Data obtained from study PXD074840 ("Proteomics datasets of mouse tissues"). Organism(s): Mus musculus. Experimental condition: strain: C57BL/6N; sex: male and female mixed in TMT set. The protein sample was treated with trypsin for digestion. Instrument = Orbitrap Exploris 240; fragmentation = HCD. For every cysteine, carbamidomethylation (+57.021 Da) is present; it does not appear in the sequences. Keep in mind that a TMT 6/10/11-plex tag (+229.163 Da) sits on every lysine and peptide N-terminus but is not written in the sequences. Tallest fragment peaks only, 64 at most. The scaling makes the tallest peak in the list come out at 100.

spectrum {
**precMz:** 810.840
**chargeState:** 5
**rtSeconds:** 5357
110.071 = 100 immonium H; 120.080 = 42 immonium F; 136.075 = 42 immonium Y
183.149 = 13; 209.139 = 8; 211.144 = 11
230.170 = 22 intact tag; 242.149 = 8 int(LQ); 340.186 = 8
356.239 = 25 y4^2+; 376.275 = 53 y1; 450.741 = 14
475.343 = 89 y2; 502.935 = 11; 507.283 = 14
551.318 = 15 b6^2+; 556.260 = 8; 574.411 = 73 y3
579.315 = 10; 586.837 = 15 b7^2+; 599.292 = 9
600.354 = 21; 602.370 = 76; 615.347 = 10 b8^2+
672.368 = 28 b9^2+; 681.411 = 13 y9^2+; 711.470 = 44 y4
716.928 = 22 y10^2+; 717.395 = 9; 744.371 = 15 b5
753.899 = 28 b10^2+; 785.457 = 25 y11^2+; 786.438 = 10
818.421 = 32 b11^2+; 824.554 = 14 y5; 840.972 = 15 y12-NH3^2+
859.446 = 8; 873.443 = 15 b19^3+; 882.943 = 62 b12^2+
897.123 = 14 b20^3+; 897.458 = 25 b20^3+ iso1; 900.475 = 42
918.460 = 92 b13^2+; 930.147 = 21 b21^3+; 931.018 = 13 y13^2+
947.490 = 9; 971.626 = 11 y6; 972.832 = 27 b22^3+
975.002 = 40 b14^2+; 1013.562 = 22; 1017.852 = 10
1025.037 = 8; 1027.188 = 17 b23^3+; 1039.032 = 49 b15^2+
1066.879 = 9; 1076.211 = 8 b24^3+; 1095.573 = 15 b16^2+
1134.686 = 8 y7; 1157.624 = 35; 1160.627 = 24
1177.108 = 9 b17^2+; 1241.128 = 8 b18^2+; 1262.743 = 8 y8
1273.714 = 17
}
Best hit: AAQEDKAGNYEEALQLYQHAVQYFLHVVK
Certainty: secure, 99%
Competing matches: none in contention
Chemical formula: C177[13C]12H288N43[15N]3O52 | Calculated mass: 4049.1619 Da | Share of listed intensity explained: 74% | Bonds covered: 24 of 28 | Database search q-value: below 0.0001 | Order not fixed by the main ion series: A1-D5
Likely co-fragmented peptide: AEGLWNLFLPLETDPEK, 3+, precursor 810.78. Ions: b4 600.354, y3 602.370, y4 717.395, b5 786.438, b6 900.475, y6 947.490, b7 1013.562, y8 1157.624, b8 1160.627, b9 1273.714